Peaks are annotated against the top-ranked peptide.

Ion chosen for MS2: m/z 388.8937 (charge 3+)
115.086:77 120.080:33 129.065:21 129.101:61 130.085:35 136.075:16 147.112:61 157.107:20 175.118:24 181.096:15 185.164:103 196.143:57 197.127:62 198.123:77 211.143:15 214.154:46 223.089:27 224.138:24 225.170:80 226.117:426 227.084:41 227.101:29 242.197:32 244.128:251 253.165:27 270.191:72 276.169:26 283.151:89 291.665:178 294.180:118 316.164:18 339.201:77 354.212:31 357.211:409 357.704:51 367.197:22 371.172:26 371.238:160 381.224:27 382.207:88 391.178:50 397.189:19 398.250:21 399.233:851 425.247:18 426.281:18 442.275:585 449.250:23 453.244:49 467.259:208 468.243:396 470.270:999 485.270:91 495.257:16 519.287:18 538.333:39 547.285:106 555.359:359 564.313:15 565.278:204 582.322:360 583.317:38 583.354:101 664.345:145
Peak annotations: 147.11 -> y1 +K | 244.13 -> y2 +D(-18.01) | 357.21 -> y3 +I | 485.27 -> y4 +Q | 582.32 -> y5 +P | 291.67 -> y5(2+) | 270.19 -> b2 +RI | 399.23 -> b3 +E | 470.27 -> b4 +A | 583.35 -> b5 +I | 129.10 -> y1-18 | 130.09 -> y1-17 | 226.12 -> y2-18 | 227.10 -> y2-17 | 339.20 -> y3-18 | 467.26 -> y4-18 | 468.24 -> y4-17 | 564.31 -> y5-18 | 283.15 -> y5-17(2+) | 253.17 -> b2-17 | 381.22 -> b3-18 | 382.21 -> b3-17 | 453.24 -> b4-17 | 242.20 -> a2 | 371.24 -> a3 | 442.28 -> a4 | 555.36 -> a5 | 211.14 -> internal IP
Ranked matches:
#1 RIEAIPQID(-18.01)K 0.90
Modifications: dehydration on D9
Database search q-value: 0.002
Protein: Glutathione S-transferase class-mu 26 kDa isozyme (P08515)
Species: Schistosoma japonicum
Order taken from the database: R1-I2

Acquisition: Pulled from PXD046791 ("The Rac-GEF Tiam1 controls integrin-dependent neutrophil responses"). The biological source of the sample is Mus musculus. GST-Rac1-G15A pull-down on glutathione beads from fMLP-treated neutrophils; short SDS-PAGE, in-gel trypsin digestion, high-pH reversed-phase fractionation into four fractions (Oasis HLB tips); nanoLC-MS/MS on Orbitrap with FAIMS-Pro. Digestion: trypsin. Instrument used: Orbitrap Fusion Lumos. Fragmentation used: HCD.